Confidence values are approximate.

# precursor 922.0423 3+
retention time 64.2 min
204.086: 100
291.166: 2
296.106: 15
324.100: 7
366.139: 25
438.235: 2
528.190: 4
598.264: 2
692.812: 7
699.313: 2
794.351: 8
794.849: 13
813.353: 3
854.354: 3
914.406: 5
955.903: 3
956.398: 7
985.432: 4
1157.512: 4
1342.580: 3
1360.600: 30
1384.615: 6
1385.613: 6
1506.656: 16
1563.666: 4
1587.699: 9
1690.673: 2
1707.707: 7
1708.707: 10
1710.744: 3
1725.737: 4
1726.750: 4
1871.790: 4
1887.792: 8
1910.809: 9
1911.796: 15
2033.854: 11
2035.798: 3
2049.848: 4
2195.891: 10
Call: C[Carbamidomethyl]YPTSNATNTC[Carbamidomethyl]FGSK, glycosylated (about 1054 Da of glycan, composition uncertain), taking the precursor as the M+2 isotope peak, probability 0.90
Precursor neutral mass: 2763.105 Da
Fragment ions: oxonium HexNAc at 204.086; y(3) at 291.166; a(2) at 296.106; b(2) at 324.100; oxonium HexHexNAc at 366.139; y(4) at 438.235; oxonium Hex2HexNAc at 528.190; y(5) at 598.264; y(13)++ at 692.812; y(6) at 699.313; y(7) at 813.353; Y0++ at 854.354; y(8) at 914.406; Y1++ at 955.903; y(9) at 985.432; y(13) at 1384.615; y(13) M+1 at 1385.613; Y0 at 1707.707; Y0 M+1 at 1708.707

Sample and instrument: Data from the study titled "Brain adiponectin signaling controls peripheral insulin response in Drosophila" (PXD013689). The sample is from Drosophila melanogaster. Conditions of this sample: material: whole larvae lysate; extract: anti-Myc immunoprecipitation. The proteins underwent trypsin digestion. Spectrometer: Q Exactive.